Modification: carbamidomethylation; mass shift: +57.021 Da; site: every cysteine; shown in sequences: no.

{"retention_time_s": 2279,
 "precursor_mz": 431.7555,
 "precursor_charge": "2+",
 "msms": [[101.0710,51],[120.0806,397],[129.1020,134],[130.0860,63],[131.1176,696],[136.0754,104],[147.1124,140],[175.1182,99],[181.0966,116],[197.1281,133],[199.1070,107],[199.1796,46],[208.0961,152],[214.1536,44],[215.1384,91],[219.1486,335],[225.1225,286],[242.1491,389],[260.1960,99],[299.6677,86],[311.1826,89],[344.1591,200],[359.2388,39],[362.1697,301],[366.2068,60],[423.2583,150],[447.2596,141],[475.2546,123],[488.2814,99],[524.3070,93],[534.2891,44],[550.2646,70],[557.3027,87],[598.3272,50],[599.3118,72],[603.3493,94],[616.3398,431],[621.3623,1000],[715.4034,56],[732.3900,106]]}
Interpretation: LQPTYLK (confident)
Modified residues: none
Chemical formula: C41H67N9O11
Matched intensity: 51%
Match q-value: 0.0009
Source protein: BolA-like protein (AXG93_146s1190, A0A176W7S2)
Measured neutral mass: 861.496 Da
Peaks accounted for:
Imm-Q: 101.0710
y1-H2O: 129.1020
y1-NH3: 130.0860
Imm-Y: 136.0754
y1: 147.1124
a2: 214.1536
b2-NH3: 225.1225
b2: 242.1491
y2: 260.1960
y5 2+: 311.1826
int(PTY-H2O): 344.1591
int(PTY): 362.1697
y6-H2O 2+: 366.2068
y3: 423.2583
int(PTYL): 475.2546
y4: 524.3070
y5-H2O: 603.3493
y5: 621.3623
y6-NH3: 732.3900

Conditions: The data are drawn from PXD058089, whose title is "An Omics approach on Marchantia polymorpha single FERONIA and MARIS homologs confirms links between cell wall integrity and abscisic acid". Material from Marchantia polymorpha was analysed. Experimental condition: run type: fraction series; material: thallus with rhizoids; pooled conditions: Tak-1, Tak-2, Mpfer-1, Mpmri-1; extract: strong cation exchange fractionation; fraction: SCX fraction 6. Proteins were cut into peptides with trypsin. Tandem mass spectra were obtained on Q Exactive Plus by means of HCD fragmentation.